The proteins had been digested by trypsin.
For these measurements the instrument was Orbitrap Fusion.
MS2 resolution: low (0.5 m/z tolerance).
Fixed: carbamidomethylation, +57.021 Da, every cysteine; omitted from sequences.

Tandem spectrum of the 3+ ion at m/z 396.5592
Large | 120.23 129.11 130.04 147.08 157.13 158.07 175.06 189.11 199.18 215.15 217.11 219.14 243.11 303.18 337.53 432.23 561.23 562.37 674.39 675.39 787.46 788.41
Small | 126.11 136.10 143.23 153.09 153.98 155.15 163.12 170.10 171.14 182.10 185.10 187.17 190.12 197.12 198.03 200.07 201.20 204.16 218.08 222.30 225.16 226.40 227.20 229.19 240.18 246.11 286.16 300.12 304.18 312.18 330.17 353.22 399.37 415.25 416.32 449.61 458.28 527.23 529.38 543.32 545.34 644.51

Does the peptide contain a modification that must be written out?
None.

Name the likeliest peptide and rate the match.
ALSELLEEKR, very high, 99%

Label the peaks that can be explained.
175.06: y1 +R | 303.18: y2 +K | 432.23: y3 +E | 217.11: y3++ | 561.23: y4 +E | 674.39: y5 +L | 337.53: y5++ | 787.46: y6 +L | 185.10: b2 +AL | 286.16: y2-NH3 | 415.25: y3-NH3 | 543.32: y4-H2O | 157.13: a2 or y1-H2O | 562.37: y4 isotope | 675.39: y5 isotope | 788.41: y6 isotope

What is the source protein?
Trehalose-6-phosphate synthase (otsA, A0R4M9), residues 303 to 312.

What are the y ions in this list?
y1, y2, y3, y4, y5 and y6.

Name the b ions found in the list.
b2.

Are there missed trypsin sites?
Total missed: 1 (after K9).